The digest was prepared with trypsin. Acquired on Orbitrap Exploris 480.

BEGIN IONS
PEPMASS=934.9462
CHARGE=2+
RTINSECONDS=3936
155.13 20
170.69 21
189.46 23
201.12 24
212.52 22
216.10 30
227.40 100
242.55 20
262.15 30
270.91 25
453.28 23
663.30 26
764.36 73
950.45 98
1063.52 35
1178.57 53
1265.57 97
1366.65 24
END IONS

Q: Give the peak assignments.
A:
201.12  b2
216.10  int(TN)
262.15  y2
663.30  y6
764.36  y7
950.45  y9
1178.57  y11
1366.65  y13

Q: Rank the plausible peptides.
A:
1. SLSTNTSDISVTATNDSR	99%

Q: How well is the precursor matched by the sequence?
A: m/z calculated: 934.9452. Resulting error: +1.0 ppm.

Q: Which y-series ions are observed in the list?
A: y2, y6, y7, y9, y11 and y13.

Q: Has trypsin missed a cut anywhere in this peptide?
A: None were missed.

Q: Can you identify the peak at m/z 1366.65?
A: m/z 1366.65 is labelled y13, which refers to the last 13 residues (TSDISVTATNDSR), charge 1+.